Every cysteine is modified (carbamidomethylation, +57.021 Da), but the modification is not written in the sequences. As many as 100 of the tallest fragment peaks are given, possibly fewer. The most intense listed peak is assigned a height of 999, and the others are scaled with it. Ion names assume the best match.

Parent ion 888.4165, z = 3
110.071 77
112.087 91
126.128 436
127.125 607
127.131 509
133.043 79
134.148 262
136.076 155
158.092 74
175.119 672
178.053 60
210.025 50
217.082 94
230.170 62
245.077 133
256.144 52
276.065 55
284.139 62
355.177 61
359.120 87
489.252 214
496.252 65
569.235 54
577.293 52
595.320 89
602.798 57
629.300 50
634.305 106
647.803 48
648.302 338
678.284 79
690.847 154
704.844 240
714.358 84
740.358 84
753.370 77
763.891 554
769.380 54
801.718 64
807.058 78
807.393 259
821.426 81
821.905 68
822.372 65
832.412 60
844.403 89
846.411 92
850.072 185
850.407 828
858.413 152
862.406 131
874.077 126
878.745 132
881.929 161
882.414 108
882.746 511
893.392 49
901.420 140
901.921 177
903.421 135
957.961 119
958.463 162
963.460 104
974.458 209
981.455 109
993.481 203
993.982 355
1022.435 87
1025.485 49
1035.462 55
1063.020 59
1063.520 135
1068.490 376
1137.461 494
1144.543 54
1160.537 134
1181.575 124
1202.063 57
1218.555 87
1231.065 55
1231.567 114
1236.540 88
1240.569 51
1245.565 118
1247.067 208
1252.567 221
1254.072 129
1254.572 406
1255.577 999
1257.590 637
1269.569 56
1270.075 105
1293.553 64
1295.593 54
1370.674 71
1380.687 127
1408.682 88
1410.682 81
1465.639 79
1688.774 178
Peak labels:
175.119,y1
496.252,y4
595.320,y5
1370.674,y12
714.358,y13^2
763.891,y14^2
901.420,y16^2
957.961,y17^2
993.481,y18^2
807.058,y21^3
850.072,y22^3
245.077,b2
359.120,b3
678.284,b5
862.406,b7
1022.435,b8
1137.461,b9
569.235,b9^2
1236.540,b10
1293.553,b11
1465.639,b13
158.092,y1-17
821.426,y7-17
981.455,y8-17
1068.490,y9-17
1181.575,y10-17
1410.682,y13-17
1063.020,y19-17^2
1144.543,y20-17^2
844.403,b7-18
217.082,a2
882.414,precursor-18^3
882.746,precursor-17^3
112.087,Imm-R-17
133.043,Imm-C(cam)
136.076,Imm-Y
901.921,y16^2 iso1
958.463,y17^2 iso1
993.982,y18^2 iso1
1063.520,y19-17^2 iso1
Match: DENYRALCDVGTAISCSRVFSSR (firm)
Mods: only the fixed ones
Molecular formula: C109H175N35O39S2
Theoretical neutral mass: 2662.2228 Da
Cleavages seen: 14 of 22
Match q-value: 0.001
Protein: Vitamin K epoxide reductase complex subunit 1 (Vkorc1, Q9CRC0)
Protein positions: 36-58
Species: Mus musculus
Neutral mass: 2662.228 Da

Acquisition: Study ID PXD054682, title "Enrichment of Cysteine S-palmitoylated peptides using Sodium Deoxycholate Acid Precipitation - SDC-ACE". Species listed for the study: Acyrthosiphon pisum and Mus musculus. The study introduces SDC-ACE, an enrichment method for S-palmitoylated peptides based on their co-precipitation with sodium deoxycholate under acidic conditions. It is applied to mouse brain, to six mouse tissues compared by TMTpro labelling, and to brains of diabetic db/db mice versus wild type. Experimental condition: material: tissue membrane protein fraction (pooled TMT mix of six tissues); tmt channels: kidney, heart, brain, liver, brown adipose tissue, white adipose tissue (2 replicates each), tissue mixture; extract: SDC-ACE enriched de-palmitoylated peptides; method: TMTpro labelling, high pH RP fractionation, Orbitrap Exploris 480, HCD; fraction: high pH fraction 02. Proteolysis: trypsin. MS/MS fragmentation: HCD.